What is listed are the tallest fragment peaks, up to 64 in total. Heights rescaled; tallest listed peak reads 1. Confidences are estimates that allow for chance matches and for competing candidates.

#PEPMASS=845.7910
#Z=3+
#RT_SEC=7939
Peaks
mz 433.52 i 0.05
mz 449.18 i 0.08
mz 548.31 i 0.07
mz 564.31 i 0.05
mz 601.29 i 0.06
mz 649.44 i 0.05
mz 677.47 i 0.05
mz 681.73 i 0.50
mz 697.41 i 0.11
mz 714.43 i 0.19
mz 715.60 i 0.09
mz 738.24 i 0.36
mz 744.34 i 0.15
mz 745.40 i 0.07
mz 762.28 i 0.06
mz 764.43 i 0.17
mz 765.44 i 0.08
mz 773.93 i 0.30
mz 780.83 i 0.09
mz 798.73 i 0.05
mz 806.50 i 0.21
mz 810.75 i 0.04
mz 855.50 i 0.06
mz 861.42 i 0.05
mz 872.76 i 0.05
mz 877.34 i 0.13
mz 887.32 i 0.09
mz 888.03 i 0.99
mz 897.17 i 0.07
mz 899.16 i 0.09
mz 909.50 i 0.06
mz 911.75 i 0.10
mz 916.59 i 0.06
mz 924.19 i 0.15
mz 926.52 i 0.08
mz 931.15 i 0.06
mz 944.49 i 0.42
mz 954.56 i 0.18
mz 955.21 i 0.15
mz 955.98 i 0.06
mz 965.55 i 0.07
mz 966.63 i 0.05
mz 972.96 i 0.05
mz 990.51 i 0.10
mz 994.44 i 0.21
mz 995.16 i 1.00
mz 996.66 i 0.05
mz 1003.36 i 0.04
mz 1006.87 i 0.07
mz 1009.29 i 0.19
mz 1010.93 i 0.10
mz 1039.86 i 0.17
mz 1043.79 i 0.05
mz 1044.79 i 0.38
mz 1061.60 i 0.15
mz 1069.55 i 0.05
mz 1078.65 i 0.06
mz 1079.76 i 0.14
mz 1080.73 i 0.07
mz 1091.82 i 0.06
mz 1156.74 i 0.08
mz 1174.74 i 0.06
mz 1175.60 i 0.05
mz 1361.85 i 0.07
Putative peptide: DDFAVTLVEALPSVLPM[Oxidation]FSAKLR - 99%
Theoretical neutral mass: 2534.3454 Da
Matched intensity: 38%
Bonds covered: 11 of 22
Residues whose order the peaks leave open: D1-F3, P12-V14, P16-R23
Peak labels:
449.18 → b4
548.31 → b5
649.44 → b6
681.73 → y12 2+
738.24 → y13 2+
744.34 → b7-H2O
745.40 → b7-H2O 13C
762.28 → b7
764.43 → y14-H2O 2+
773.93 → y14 2+
861.42 → b8
887.32 → y16 2+
899.16 → b17-H2O 2+
944.49 → y17 2+
965.55 → y8
966.63 → y8 13C
990.51 → b9
994.44 → y18 2+
1061.60 → b10 or y9-NH3
1078.65 → y9
1079.76 → y20 2+
1174.74 → b11
1175.60 → b11 13C
1361.85 → y12

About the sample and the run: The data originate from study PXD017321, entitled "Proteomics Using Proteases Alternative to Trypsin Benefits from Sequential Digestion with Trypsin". The sample was prepared from Schizosaccharomyces pombe OY26. Sample conditions: strain: oy26; material: whole cell lysate; extract: in-gel digest with AspN. Proteins were subjected to digestion with Asp-N. The instrument in this experiment was LTQ Orbitrap Elite; ions were fragmented by CID. Low-resolution MS/MS; allow 0.5 m/z on fragment masses.